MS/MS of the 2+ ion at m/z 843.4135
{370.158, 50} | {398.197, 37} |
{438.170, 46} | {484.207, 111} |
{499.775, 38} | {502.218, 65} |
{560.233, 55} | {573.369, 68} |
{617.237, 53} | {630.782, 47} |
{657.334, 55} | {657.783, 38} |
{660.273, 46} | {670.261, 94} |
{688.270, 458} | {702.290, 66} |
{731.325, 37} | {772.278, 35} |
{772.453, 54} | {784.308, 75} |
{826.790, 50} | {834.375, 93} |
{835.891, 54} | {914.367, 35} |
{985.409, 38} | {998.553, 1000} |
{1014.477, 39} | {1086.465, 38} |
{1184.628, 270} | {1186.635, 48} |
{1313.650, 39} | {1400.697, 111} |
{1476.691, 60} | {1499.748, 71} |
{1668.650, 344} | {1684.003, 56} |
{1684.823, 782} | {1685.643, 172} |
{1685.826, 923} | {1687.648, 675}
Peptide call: ADVSEGEPEAQTLAIR
P(correct): 99%
Other possibilities: none in contention
Modified residues: none | Formula: C70H116N20O28 | Monoisotopic mass: 1684.8268 Da | Mass error: -8.5 ppm | Matched intensity: 53% | From protein: RanBD1 domain-containing protein (PDIGIT_LOCUS5797, A0A9W4XTZ3) | Residues: 210-225 | Cleavage: one end was not made by the enzyme
Assigned peaks: 998.553 (y9), 1685.826 (precursor), 688.270 (b7), 1184.628 (y11), 1400.697 (y13), 484.207 (b5-H2O), 670.261 (b7-H2O), 1499.748 (y14), 573.369 (y5), 502.218 (b5), 657.334 (y12++), 772.453 (y7), 1313.650 (y12), 985.409 (b10), 499.775 (y9++), 914.367 (b9)

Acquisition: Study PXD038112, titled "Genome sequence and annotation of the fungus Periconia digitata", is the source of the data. Species: Periconia digitata. Sample details: strain: Y3 (CNCM I-4278); material: mycelium. Digestion protease: trypsin. Mass spectrometer: timsTOF Pro.